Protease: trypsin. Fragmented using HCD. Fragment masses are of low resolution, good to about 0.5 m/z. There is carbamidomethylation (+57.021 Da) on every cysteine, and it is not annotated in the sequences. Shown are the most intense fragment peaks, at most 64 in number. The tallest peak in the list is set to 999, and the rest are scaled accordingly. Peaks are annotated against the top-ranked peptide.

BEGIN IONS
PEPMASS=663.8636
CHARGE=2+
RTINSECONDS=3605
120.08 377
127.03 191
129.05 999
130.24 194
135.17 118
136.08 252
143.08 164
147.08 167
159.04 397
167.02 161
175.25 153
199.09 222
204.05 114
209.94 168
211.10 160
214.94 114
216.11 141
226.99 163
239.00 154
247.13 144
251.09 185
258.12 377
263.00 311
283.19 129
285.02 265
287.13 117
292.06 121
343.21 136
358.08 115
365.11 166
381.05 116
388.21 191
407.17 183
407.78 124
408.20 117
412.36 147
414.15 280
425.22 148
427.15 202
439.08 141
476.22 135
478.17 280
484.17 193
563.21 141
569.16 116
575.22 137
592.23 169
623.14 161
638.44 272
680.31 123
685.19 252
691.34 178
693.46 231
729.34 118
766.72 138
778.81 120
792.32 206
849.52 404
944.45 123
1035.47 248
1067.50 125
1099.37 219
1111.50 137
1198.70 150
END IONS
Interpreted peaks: 147.08: y1 +K, 388.21: y3 +LQ, 693.46: y6 +ASF, 849.52: y8 +GV, 425.22: y8^2+, 1035.47: y9 +W, 1198.70: y10 +Y, 292.06: b2 +KY, 478.17: b3 +W, 129.05: y1-H2O, 258.12: y2-NH3, 792.32: b7 or y7, 120.08: F immonium, 136.08: Y immonium, 159.04: W immonium
Putative IDs:
1) KYWGVASFLQK (99%)
Elemental formula: C65H95N15O15
Calculated monoisotopic mass: 1325.7132 Da
Error: -0.4 ppm
Stretches of unproven order: G4-V5, A6-F8, L9-Q10